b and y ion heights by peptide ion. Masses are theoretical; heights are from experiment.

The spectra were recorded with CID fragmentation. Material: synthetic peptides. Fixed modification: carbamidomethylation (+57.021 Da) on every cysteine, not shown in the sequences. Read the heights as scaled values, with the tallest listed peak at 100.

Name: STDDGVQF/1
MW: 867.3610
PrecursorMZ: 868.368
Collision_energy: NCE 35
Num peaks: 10
294.145 22 y2
393.213 2 y3
419.141 9 b4
450.235 6 y4
476.162 5 b5
565.262 6 y5
575.231 78 b6
680.289 18 y6
703.289 100 b7
781.336 2 y7

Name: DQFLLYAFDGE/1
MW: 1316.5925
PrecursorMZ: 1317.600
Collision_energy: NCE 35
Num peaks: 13
504.245 8 b4
538.214 1 y5
617.329 14 b5
701.278 25 y6
780.393 54 b6
814.362 24 y7
851.430 79 b7
927.446 10 y8
998.498 100 b8
1074.514 9 y9
1113.525 46 b9
1170.547 45 b10
1202.573 5 y10

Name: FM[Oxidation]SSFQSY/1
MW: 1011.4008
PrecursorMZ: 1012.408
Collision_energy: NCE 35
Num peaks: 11
295.111 3 b2
382.143 7 b3
397.172 6 y3
469.175 7 b4
544.240 8 y4
616.244 16 b5
631.272 6 y5
718.304 22 y6
744.302 49 b6
831.334 100 b7
865.340 3 y7

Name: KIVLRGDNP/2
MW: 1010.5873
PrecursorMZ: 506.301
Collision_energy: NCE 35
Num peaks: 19
230.114 8 y2
242.186 7 b2
334.234 1 b6(2+)
341.255 5 b3
345.140 1 y3
385.711 4 y7(2+)
391.748 10 b7(2+)
402.162 1 y4
442.253 5 y8(2+)
448.769 48 b8(2+)
454.339 8 b4
558.263 12 y5
610.440 8 b5
667.461 3 b6
671.347 30 y6
770.416 100 y7
782.488 34 b7
883.500 69 y8
896.531 22 b8

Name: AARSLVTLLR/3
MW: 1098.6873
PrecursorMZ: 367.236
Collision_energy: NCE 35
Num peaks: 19
175.119 2 y1
201.147 9 y3(2+)
250.153 8 b5(2+)
251.671 59 y4(2+)
288.203 38 y2
299.687 85 b6(2+)
301.205 14 y5(2+)
350.211 20 b7(2+)
386.215 1 b4
401.287 26 y3
406.753 9 b8(2+)
463.295 2 b9(2+)
479.314 5 y8(2+)
499.299 24 b5
502.335 100 y4
514.832 3 y9(2+)
598.367 28 b6
601.403 7 y5
699.415 5 b7

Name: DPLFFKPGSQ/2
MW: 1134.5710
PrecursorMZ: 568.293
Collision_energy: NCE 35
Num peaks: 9
213.087 6 b2
326.171 47 b3
462.253 17 y8(2+)
473.239 56 b4
495.258 5 b9(2+)
510.779 11 y9(2+)
663.346 78 y6
810.414 100 y7
923.499 20 y8

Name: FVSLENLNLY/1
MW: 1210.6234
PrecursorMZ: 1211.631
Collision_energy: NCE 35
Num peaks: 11
409.208 2 y3
522.292 2 y4
576.303 2 b5
636.335 5 y5
690.346 5 b6
765.378 4 y6
803.430 27 b7
878.462 4 y7
917.473 23 b8
965.494 6 y8
1030.557 100 b9

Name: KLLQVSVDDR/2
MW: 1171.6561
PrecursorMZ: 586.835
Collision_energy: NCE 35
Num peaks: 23
175.119 11 y1
242.186 20 b2
290.146 96 y2
296.140 6 y5(2+)
355.270 9 b3
384.753 3 b7(2+)
405.173 6 y3
409.704 2 y7(2+)
442.266 2 b8(2+)
466.246 12 y8(2+)
483.329 9 b4
499.779 6 b9(2+)
504.241 10 y4
522.788 8 y9(2+)
591.273 5 y5
669.429 4 b6
690.342 37 y6
768.498 6 b7
818.400 31 y7
883.525 100 b8
931.484 46 y8
998.552 16 b9
1044.568 32 y9

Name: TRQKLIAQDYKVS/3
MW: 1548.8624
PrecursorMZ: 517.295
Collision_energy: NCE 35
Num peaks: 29
205.118 4 y2
258.156 4 b2
306.155 1 y5(2+)
314.200 9 b5(2+)
333.213 3 y3
370.185 2 y6(2+)
370.742 19 b6(2+)
386.215 4 b3
405.703 3 y7(2+)
406.261 13 b7(2+)
462.245 13 y8(2+)
470.290 15 b8(2+)
496.277 35 y4
527.804 28 b9(2+)
582.835 7 y10(2+)
609.336 27 b10(2+)
611.304 27 y5
627.394 17 b5
646.864 19 y11(2+)
673.383 100 b11(2+)
722.917 19 b12(2+)
724.915 3 y12(2+)
739.362 12 y6
740.478 15 b6
810.399 15 y7
811.515 9 b7
923.483 3 y8
939.573 2 b8
1054.600 3 b9

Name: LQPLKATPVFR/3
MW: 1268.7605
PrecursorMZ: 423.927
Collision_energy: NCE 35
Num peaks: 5
242.150 13 b2
259.658 2 y4(2+)
376.737 1 b7(2+)
514.816 100 y9(2+)
518.309 3 y4

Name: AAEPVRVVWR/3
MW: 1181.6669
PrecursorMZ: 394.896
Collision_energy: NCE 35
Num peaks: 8
143.081 11 b2
272.124 5 b3
358.222 2 y5(2+)
361.198 4 y2
362.211 1 b7(2+)
456.282 72 y7(2+)
520.804 100 y8(2+)
556.322 8 y9(2+)

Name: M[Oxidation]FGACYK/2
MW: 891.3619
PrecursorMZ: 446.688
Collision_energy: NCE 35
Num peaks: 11
147.113 5 y1
295.111 24 b2
310.176 10 y2
352.133 7 b3
423.170 3 b4
470.207 14 y3
541.244 17 y4
583.200 2 b5
598.265 100 y5
745.334 11 y6
746.264 6 b6